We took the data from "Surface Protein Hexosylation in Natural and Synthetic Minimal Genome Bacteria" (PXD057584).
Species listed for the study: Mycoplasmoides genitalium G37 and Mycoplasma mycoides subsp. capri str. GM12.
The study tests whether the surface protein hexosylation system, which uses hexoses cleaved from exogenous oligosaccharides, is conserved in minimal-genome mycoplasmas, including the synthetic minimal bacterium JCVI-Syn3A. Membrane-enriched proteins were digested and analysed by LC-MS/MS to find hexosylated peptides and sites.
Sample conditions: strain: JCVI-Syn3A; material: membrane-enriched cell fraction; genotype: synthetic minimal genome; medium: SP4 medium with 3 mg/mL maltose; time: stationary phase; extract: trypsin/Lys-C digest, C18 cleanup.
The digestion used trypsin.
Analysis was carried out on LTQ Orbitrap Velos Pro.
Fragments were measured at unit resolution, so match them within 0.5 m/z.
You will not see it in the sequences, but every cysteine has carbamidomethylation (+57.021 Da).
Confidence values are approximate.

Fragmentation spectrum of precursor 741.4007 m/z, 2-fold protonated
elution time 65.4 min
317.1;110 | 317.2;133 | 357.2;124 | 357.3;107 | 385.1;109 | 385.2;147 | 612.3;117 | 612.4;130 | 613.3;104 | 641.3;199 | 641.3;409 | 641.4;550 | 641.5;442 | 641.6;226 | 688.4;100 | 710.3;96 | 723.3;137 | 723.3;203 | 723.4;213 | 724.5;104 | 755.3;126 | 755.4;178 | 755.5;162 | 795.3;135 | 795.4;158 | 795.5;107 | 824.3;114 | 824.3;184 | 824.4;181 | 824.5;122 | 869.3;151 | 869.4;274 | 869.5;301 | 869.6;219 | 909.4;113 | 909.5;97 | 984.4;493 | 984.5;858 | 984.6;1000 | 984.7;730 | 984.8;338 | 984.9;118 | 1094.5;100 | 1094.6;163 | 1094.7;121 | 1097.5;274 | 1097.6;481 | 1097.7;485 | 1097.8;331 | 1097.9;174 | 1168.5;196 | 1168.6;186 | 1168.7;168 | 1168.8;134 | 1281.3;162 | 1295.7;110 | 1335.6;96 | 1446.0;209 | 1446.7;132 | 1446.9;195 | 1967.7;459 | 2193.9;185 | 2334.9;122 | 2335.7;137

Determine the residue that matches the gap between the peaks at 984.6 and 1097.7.
The gap comes to 113.1. The residue that fits is leucine or isoleucine (L/I), residue mass 113.1.

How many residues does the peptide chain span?
Residue count: 14.

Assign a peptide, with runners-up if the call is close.
IGDVIDNNPNLGIK 99%

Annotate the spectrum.
y3 (317.2), y6 (641.4), y7 (755.4), y8 (869.5), y9 (984.6), y10 (1097.7), b4 (385.2), b13 (1335.6), b7-NH3 (710.3), b8-NH3 (824.3), a4 (357.2)

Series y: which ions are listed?
y3, y6, y7, y8, y9 and y10.